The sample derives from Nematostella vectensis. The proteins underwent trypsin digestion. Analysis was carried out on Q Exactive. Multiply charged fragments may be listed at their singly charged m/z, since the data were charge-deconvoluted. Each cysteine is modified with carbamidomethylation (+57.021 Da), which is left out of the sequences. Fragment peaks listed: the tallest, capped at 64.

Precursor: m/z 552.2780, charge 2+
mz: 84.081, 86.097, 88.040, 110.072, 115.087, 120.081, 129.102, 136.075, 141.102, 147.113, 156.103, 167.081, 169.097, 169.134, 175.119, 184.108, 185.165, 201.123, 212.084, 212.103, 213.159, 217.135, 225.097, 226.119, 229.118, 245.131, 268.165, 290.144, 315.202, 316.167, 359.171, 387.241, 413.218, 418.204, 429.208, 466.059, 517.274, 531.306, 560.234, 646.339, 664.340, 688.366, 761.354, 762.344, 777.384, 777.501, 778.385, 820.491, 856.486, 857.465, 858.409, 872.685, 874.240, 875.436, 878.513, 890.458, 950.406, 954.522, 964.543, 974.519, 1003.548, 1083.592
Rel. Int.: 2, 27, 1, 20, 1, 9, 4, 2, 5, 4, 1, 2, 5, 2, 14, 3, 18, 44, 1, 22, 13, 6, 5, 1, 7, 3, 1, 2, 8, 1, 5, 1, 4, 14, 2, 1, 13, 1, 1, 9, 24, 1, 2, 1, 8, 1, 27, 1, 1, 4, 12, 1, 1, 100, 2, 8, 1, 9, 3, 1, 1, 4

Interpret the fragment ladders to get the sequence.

The precursor appears at m/z 552.2780 with charge 2+; its neutral mass is 1102.541 Da.

For the y series, read from the C-terminus and start from water plus a proton (19.018):
y1 175.119: +156.101 = R
y2 290.144: +115.025 = D
y3 418.204: +128.060 = Q
y4 517.274: +99.070 = V
y5 664.340: +147.066 = F
y6 778.385: +114.045 = N
y7 875.436: +97.051 = P
From the final y ion to the full peptide (MH+): 228.11 = possibly D + L/I, or E + V, or M + P

Putting the steps together: <228.11>PNFVQDR. This is not a full sequence.

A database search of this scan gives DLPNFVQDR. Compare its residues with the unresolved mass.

DL weighs 228.111, for the gap of 228.11.
Total: 1102.541 Da calculated, 1102.541 Da from the precursor.

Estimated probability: 99%
What each peak is: 175.119 is y1 | 290.144 is y2 | 418.204 is y3 | 517.274 is y4 | 664.340 is y5 | 778.385 is y6 | 875.436 is y7 | 229.118 is b2 | 761.354 is y6-NH3 | 858.409 is y7-NH3 | 88.040 is a1 | 201.123 is a2 | 184.108 is internal PN-CO | 212.103 is internal PN | 359.171 is internal PNF | 86.097 is L/I immonium | 120.081 is F immonium